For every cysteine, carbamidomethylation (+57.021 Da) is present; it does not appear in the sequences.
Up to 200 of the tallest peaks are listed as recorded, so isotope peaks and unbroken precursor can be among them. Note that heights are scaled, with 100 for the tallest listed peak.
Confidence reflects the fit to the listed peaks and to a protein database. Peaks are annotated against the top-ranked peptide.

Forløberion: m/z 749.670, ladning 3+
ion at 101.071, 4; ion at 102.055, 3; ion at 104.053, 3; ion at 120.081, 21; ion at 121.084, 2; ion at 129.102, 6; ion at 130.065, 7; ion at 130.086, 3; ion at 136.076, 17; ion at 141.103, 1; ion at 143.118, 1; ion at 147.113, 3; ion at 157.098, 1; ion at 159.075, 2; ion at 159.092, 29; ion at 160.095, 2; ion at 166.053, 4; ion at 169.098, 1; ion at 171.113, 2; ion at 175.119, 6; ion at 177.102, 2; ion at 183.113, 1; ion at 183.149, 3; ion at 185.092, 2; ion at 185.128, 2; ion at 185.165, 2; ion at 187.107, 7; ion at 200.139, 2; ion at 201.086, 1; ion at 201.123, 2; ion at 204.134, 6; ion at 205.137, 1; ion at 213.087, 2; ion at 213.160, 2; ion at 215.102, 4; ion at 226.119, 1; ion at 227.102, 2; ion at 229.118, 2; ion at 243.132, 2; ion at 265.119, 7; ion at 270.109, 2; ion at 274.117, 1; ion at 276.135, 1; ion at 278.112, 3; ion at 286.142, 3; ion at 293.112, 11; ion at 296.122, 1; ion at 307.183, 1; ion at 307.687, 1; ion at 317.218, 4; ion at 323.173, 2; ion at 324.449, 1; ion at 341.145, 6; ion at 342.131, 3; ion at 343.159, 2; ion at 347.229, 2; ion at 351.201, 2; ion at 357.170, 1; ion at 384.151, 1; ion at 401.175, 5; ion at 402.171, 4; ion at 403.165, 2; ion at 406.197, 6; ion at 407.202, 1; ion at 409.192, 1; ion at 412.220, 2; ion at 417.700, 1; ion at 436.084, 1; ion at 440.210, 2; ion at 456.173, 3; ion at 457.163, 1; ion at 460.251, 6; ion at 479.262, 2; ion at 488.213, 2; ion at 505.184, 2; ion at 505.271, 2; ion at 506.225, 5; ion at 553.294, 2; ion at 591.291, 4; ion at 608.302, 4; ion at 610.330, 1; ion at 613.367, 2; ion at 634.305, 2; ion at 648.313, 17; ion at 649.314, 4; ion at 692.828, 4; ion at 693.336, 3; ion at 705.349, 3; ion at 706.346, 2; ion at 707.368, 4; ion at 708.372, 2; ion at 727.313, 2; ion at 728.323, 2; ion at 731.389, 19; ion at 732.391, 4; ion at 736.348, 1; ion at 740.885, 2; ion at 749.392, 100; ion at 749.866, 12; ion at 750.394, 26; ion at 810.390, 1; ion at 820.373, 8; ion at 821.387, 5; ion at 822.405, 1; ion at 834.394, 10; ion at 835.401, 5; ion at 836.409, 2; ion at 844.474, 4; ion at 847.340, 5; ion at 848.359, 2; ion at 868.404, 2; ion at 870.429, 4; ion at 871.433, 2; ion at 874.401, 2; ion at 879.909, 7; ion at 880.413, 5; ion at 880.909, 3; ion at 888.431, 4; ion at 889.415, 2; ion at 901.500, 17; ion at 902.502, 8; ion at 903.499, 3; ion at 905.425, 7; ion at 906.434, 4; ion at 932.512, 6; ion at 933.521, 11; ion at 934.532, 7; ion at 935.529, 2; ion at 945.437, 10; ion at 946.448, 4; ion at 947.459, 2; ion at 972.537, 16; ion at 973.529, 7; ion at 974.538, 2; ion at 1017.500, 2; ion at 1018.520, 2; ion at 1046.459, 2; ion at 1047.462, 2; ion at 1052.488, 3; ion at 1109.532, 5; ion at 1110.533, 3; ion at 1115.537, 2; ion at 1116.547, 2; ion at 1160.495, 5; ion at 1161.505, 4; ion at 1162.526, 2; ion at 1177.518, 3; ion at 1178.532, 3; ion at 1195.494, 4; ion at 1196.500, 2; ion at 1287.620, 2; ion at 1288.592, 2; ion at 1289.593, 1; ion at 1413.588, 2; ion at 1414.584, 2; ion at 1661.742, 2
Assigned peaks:
175.119 y1
460.251 y4
591.291 y5
648.313 y6
834.394 y7
417.700 y7++
905.425 y8
1052.488 y9
1109.532 y10
278.112 b3
506.225 b5
847.340 b8
1195.494 b11
1413.588 b13
409.192 y7-NH3++
488.213 b5-H2O
276.135 int(GFA)
286.142 int(GLD)
342.131 int(PDE)
343.159 int(GGLD)
101.071 immonium Q
102.055 immonium E
104.053 immonium M
120.081 immonium F
136.076 immonium Y
159.092 immonium W
121.084 immonium F M+1
160.095 immonium W M+1
649.314 y6 M+1
835.401 y7 M+1
836.409 y7 M+2
906.434 y8 M+1
1110.533 y10 M+1
1196.500 b11 M+1
1414.584 b13 M+1
Hits:
1) YGGLDPDEYQGFAWGMGLDR [high]
Modifications: none; Molecular formula: C101H139N25O32S; Monoisotopic mass: 2245.9739 Da; Explained intensity: 26%; Backbone bonds with an ion: 11 of 19; Neutral mass: 2245.988 Da; Stretches of unproven order: Y1-G3, L4-D5, P6-E8, Y9-Q10, G17-D19

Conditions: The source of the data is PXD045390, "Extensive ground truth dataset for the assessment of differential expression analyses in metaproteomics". Proteins were subjected to digestion with trypsin. Data were collected with HCD fragmentation on Orbitrap Exploris 480.